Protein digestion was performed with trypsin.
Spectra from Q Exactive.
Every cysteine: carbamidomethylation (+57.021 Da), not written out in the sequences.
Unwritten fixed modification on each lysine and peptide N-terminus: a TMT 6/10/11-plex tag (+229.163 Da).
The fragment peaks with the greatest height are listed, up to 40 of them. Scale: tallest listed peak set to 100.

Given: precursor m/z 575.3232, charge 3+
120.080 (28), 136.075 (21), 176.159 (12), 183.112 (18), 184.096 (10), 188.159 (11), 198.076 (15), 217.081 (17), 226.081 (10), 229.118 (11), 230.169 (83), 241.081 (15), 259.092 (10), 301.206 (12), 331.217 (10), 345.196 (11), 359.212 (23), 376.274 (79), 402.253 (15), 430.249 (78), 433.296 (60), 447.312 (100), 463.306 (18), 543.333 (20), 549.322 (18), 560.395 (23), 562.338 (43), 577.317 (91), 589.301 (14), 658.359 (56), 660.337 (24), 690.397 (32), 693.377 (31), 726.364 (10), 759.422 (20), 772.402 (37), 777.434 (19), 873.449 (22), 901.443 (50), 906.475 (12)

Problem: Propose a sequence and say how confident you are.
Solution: EAFISEEEIAK - firm, 99%

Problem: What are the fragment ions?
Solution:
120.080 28 imm. F
136.075 21 none
176.159 12 none
183.112 18 none
184.096 10 none
188.159 11 none
198.076 15 none
217.081 17 internal-SE
226.081 10 none
229.118 11 none
230.169 83 tag ion
241.081 15 internal-EE-H2O
259.092 10 internal-EE
301.206 12 none
331.217 10 a1
345.196 11 none
359.212 23 b1
376.274 79 y1
402.253 15 a2
430.249 78 b2
433.296 60 none
447.312 100 y2
463.306 18 none
543.333 20 none
549.322 18 a3
560.395 23 y3
562.338 43 none
577.317 91 b3
589.301 14 none
658.359 56 none
660.337 24 none
690.397 32 b4
693.377 31 none
726.364 10 none
759.422 20 b5-H2O
772.402 37 none
777.434 19 b5
873.449 22 none
901.443 50 none
906.475 12 b6